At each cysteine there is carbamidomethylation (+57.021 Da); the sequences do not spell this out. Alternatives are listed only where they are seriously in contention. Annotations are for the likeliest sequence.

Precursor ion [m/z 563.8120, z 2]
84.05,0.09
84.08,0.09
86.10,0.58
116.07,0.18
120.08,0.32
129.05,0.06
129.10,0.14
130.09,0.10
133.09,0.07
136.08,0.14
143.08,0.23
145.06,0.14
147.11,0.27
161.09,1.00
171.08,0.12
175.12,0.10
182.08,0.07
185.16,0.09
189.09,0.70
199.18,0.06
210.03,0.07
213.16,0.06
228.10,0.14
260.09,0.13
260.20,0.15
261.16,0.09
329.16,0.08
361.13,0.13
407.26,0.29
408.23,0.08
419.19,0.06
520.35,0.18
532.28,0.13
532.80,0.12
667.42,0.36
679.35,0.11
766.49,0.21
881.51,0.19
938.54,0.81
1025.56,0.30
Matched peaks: y1 +K at 147.11 | y2 +I at 260.20 | y3 +F at 407.26 | y4 +L at 520.35 | y5 +F at 667.42 | y6 +V at 766.49 | y7 +D at 881.51 | y8 +G at 938.54 | y9 +S at 1025.56 | b2 +TS at 189.09 | b4 +GD at 361.13 | y1-H2O at 129.10 | y1-NH3 at 130.09 | b2-H2O at 171.08 | b3-H2O at 228.10 | a2 at 161.09 | internal-SG at 145.06 | internal-SGD at 260.09 | internal-FL at 261.16 | internal-FLF at 408.23 | internal-GDVF at 419.19 | Imm-K-NH3 at 84.08 | Imm-L/I at 86.10 | Imm-F at 120.08
First choice: TSGDVFLFIK
Estimated probability: 99%
Calculated monoisotopic mass: 1125.6070 Da
Share of listed intensity explained: 80%
Cleavages seen: 9 of 9
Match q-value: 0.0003
Order not shown by the fragments: none

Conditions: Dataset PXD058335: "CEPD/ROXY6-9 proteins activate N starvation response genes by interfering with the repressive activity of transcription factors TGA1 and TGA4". This one is from Arabidopsis thaliana. Sample details: strain: Col-0; material: root; treatment: biotin 150 µM, 1 h; extract: streptavidin pull-down of biotinylated proteins. Peptides were generated by digestion with trypsin. Spectra from Q Exactive HF. Charge deconvolution was applied to those fragments whose charge was readable.